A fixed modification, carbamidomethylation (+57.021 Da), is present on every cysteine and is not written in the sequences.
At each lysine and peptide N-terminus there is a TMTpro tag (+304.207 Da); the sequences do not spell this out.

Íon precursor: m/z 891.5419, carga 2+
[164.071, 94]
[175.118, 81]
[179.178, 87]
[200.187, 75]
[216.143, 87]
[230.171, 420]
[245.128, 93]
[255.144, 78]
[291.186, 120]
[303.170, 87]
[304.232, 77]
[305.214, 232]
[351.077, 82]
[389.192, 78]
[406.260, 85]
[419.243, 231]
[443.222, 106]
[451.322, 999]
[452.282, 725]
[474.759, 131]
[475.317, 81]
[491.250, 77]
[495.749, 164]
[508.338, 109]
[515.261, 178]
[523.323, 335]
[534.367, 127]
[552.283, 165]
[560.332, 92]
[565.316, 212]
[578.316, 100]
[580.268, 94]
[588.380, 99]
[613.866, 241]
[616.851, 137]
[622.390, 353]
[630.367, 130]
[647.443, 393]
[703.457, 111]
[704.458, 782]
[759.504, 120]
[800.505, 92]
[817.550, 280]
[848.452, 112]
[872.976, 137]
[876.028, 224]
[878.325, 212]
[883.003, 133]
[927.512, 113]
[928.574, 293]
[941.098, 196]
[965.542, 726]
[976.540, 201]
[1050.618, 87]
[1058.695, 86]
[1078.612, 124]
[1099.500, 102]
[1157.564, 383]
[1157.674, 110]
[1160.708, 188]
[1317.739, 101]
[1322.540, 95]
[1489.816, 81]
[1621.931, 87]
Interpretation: FAVTNQIGPVK (99%)
Mods: only the fixed ones
Calculated monoisotopic mass: 1781.0697 Da
Precursor mass error: -0.2 ppm
Explained intensity: 37%
Bond coverage: 6 of 10
Protein's organism: Homo sapiens
Residues whose order the peaks leave open: T4-Q6, I7-G8, P9-V10
Fragment matches: y1 (451.32), y3 (647.44), y5 (817.55), y8 (1160.71), b1 (452.28), b2 (523.32), b3 (622.39), b6 (965.54), y6-NH3 (928.57), whole tag (305.21)

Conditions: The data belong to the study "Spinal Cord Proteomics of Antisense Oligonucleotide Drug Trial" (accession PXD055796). The sample was obtained from Homo sapiens. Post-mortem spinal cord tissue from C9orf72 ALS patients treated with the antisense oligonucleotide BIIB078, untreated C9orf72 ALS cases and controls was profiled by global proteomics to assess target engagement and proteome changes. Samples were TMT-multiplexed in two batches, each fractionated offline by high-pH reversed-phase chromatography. Recorded for this sample: run type: fraction series; material: spinal cord tissue; extract: high-pH reversed-phase peptide fraction; fraction: 28. The protease used was trypsin. Instrument used: Orbitrap Astral. Fragmentation used: HCD.